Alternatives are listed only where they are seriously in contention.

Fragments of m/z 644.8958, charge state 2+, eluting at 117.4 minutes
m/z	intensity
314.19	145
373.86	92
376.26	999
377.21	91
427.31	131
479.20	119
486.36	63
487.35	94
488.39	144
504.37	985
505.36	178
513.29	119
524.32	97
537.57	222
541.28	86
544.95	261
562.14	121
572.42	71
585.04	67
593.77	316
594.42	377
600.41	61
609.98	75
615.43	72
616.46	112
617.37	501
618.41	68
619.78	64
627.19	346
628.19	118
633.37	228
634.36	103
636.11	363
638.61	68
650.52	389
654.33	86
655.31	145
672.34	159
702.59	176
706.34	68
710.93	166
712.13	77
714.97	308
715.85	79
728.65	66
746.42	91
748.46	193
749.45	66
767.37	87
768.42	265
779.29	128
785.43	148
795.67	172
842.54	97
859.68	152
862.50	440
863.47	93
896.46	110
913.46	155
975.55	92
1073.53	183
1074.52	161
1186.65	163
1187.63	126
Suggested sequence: SLLLNMLQK[TMT6plex] (very high)
Modifications: a TMT 6/10/11-plex tag on K9 | Calculated monoisotopic mass: 1287.7787 Da | Matched intensity: 55% | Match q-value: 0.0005 | From protein: CBP80/20-dependent translation initiation factor (CTIF, O43310) | Position in protein: 450-458 | Species: Homo sapiens | Measured neutral mass: 1287.777 Da | Residues whose order the peaks leave open: S1-L2
Matched peaks:
314.19 → b3
376.26 → y1
377.21 → y1 M+1
427.31 → b4
486.36 → y2-H2O
488.39 → y6++
504.37 → y2
505.36 → y2 M+1
513.29 → a5
524.32 → b5-NH3
541.28 → b5
544.95 → y7++
600.41 → y3-NH3
617.37 → y3
618.41 → y3 M+1
636.11 → parent-H2O++
654.33 → b6-H2O
655.31 → b6-NH3
672.34 → b6
748.46 → y4
749.45 → y4 M+1
767.37 → b7-H2O
768.42 → b7-NH3
785.43 → b7
862.50 → y5
863.47 → y5 M+1
896.46 → b8-NH3
913.46 → b8
975.55 → y6

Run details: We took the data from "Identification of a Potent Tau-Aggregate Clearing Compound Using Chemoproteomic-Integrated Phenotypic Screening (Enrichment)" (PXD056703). This one is from Homo sapiens. Chemoproteomic target identification for a tau-aggregate clearing compound: SH-SY5Y cells were treated with photoaffinity/alkyne probe compounds with or without excess competitor compound, and probe-labelled proteins were enriched and quantified by TMT multiplexing. The study aims to find the protein targets (e.g. ER thioredoxin-domain proteins) that mediate tau aggregate clearance. Sample conditions: strain: SH-SY5Y; material: cell lysate; extract: streptavidin enrichment of probe-labelled proteins. Proteolysis: trypsin. Fragmentation was carried out by CID, with Orbitrap Fusion Lumos as the instrument. The fragment scans are low resolution (about ±0.5 m/z).